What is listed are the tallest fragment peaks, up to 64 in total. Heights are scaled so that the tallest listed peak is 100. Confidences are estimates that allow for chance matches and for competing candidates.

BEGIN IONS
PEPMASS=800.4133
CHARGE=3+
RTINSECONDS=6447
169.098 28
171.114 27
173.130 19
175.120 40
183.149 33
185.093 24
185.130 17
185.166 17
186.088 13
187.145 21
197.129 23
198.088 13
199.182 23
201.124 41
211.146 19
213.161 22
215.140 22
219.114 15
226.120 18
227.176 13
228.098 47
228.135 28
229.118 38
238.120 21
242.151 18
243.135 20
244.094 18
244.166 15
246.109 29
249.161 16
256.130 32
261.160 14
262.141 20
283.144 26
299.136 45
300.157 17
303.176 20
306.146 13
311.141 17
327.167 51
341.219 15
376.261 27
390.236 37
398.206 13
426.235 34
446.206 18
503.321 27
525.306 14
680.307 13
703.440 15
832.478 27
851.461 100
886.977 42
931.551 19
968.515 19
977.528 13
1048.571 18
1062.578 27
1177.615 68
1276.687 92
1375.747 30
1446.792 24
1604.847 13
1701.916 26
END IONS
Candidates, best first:
- TGSAFYAPSAAVAE[+14.0157]MVESIIKDK | highly likely
Mass error: +3.8 ppm | Matched intensity: 48% | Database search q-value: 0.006 | Measured neutral mass: 2398.218 Da | Order not fixed by the main ion series: T1-S3, A4-F5, S9-A10, A13-M15, S18-I19, D22-K23
Annotated peaks:
y2	262.14
y3	390.24
y4	503.32
y6	703.44
y7	832.48
y8	931.55
y11	1276.69
y12	1375.75
y13	1446.79
y15	1604.85
y16	1701.92
y16^2+	851.46
y17^2+	886.98
y18^2+	968.52
b3	246.11
b3-H2O	228.10
b4-H2O	299.14
b5-H2O	446.21
b7-H2O	680.31
APS-H2O internal	238.12
AAV internal	242.15
APS internal	256.13
SAF internal	306.15
APSA internal	327.17
PSAAV internal	426.24

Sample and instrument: Sample conditions: material: groundwater filter biomass (0.2 µm); setting: karstic carbonate rock aquifer groundwater; extract: phenol-chloroform protein extract, in-gel tryptic digest. Protein cleavage by trypsin. Instrument used: Q Exactive HF. Fragmentation used: HCD.